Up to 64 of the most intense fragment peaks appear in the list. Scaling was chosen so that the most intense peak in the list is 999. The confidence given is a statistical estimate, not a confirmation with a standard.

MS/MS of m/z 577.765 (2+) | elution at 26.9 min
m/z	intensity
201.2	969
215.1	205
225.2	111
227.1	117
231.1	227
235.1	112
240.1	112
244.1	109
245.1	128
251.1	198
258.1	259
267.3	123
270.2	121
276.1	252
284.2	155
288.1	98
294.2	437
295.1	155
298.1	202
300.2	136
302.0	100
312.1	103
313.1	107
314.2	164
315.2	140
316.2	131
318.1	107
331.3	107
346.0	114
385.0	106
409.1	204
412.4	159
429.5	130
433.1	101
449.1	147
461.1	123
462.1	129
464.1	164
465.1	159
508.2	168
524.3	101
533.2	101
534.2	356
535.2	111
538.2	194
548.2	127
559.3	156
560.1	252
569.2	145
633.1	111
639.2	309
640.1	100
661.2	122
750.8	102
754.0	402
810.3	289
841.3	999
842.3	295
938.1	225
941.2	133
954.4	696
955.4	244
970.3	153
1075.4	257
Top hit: AELSDTEDFK, probability 99%
Chemical formula: C49H75N11O21 | Monoisotopic mass: 1153.5139 Da | Cleavages seen: 7 of 9 | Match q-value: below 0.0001 | Source protein: Polyketide synthase PksN (pksN, O31782) | Residues: 1915-1924 | Precursor neutral mass: 1153.515 Da | Stretches of unproven order: A1-E2, F9-K10
Peak assignments:
201.2	969	b2+
215.1	205	n/a
225.2	111	n/a
227.1	117	n/a
231.1	227	n/a
235.1	112	n/a
240.1	112	n/a
244.1	109	n/a
245.1	128	n/a
251.1	198	n/a
258.1	259	n/a
267.3	123	n/a
270.2	121	n/a
276.1	252	y2-H2O+
284.2	155	n/a
288.1	98	n/a
294.2	437	y2+
295.1	155	n/a
298.1	202	n/a
300.2	136	n/a
302.0	100	n/a
312.1	103	n/a
313.1	107	n/a
314.2	164	b3+
315.2	140	n/a
316.2	131	n/a
318.1	107	n/a
331.3	107	n/a
346.0	114	n/a
385.0	106	n/a
409.1	204	y3+
412.4	159	n/a
429.5	130	n/a
433.1	101	n/a
449.1	147	n/a
461.1	123	n/a
462.1	129	n/a
464.1	164	n/a
465.1	159	n/a
508.2	168	n/a
524.3	101	n/a
533.2	101	n/a
534.2	356	n/a
535.2	111	n/a
538.2	194	y4+
548.2	127	n/a
559.3	156	n/a
560.1	252	n/a
569.2	145	n/a
633.1	111	n/a
639.2	309	y5+
640.1	100	y5+ isotope
661.2	122	n/a
750.8	102	n/a
754.0	402	y6+
810.3	289	n/a
841.3	999	y7+
842.3	295	y7+ isotope
938.1	225	n/a
941.2	133	n/a
954.4	696	y8+
955.4	244	y8+ isotope
970.3	153	n/a
1075.4	257	n/a

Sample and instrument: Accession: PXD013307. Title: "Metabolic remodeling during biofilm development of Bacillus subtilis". This one is from Bacillus subtilis subsp. subtilis NCIB 3610 = ATCC 6051 = DSM 10. The sample: strain: NCIB 3610; material: pellicle biofilm cells; time: 28 h. Protease for the digest: trypsin. MS/MS fragmentation: HCD. Fragment tolerance: 0.5 m/z.